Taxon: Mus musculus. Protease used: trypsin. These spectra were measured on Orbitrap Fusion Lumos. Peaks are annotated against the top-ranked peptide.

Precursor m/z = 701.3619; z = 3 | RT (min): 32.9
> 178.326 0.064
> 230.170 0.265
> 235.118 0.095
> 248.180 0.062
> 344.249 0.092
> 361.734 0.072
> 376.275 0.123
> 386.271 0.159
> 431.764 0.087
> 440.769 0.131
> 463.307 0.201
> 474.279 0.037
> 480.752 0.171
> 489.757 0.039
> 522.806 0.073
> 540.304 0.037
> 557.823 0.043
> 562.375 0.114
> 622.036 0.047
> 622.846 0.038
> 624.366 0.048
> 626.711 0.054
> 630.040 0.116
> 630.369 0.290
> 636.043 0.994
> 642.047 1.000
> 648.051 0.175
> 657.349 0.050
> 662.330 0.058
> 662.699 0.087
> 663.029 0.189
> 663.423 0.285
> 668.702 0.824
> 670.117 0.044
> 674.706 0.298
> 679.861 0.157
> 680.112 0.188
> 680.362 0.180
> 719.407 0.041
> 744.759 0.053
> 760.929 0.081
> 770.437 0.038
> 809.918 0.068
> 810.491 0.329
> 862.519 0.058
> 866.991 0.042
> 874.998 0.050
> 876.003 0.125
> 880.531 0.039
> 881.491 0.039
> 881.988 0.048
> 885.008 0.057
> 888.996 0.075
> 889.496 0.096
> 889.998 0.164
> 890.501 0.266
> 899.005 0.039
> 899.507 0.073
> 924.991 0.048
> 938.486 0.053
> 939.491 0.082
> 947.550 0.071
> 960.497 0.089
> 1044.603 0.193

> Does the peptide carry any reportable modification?
Yes, the following: a TMT 6/10/11-plex tag on the N-terminus, phosphorylation on T4, phosphorylation on S6 and a TMT 6/10/11-plex tag on K13.

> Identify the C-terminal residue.
K = lysine.

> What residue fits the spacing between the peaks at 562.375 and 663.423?
A gap of 101.048 fits threonine (T), residue mass 101.048.

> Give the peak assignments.
376.275: y1; 463.307: y2; 562.375: y3; 663.423: y4; 810.491: y5; 947.550: y6; 474.279: y6^2+; 1044.603: y7; 522.806: y7^2+; 386.271: b1; 809.918: y12-H3PO4^2+; 361.734: b4-H3PO4^2+; 960.497: b6-H3PO4; 480.752: b6-H3PO4^2+; 668.702: precursor-H3PO4^3+; 230.170: whole tag

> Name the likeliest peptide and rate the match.
[TMT6plex]-RPRT[Phospho]AS[Phospho]PHFTVSK[TMT6plex]
Assignment confidence: near certain, 99%

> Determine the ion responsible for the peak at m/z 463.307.
m/z 463.307 corresponds to y2, i.e. the last 2 residues (SK), charge 1+.